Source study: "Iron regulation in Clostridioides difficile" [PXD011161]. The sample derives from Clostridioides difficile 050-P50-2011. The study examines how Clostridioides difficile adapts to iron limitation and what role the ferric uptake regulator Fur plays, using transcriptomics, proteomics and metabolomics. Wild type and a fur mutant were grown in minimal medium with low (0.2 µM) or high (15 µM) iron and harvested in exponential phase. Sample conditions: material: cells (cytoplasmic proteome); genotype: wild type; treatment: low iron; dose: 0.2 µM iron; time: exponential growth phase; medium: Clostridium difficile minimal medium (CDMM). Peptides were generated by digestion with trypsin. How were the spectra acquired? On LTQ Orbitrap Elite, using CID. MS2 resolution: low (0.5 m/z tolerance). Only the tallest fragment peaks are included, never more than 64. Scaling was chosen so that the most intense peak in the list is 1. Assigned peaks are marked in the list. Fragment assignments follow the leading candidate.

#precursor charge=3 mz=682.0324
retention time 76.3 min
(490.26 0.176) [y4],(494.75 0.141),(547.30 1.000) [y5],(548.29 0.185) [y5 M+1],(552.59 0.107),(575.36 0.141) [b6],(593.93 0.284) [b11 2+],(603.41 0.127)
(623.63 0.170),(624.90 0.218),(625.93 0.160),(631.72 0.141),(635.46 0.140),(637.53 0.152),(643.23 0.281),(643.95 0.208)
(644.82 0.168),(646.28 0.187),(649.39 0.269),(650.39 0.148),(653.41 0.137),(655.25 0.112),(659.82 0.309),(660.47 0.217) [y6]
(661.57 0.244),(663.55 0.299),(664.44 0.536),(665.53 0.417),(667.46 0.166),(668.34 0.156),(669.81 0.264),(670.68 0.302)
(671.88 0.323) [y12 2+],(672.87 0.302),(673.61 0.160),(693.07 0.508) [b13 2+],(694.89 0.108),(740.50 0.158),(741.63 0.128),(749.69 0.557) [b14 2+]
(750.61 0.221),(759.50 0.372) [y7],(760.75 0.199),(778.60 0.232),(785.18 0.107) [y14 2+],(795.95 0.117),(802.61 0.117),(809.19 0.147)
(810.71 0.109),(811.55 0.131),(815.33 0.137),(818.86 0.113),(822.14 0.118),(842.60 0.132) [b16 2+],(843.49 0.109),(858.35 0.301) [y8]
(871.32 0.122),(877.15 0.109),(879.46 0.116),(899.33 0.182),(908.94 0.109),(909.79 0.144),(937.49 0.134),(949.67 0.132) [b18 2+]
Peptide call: DSTDGVQIQELVVLGELTK, probability 99%
Chemical formula: C88H150N22O33 | Calculated monoisotopic mass: 2043.0736 Da | Mass error: +0.9 ppm | Explained intensity: 33% | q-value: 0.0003 | Protein: Phosphomethylpyrimidine synthase (thiC, Q186R0) | Residues: 235-253 | Residues whose order the peaks leave open: D1-G5, I8-L11, L17-T18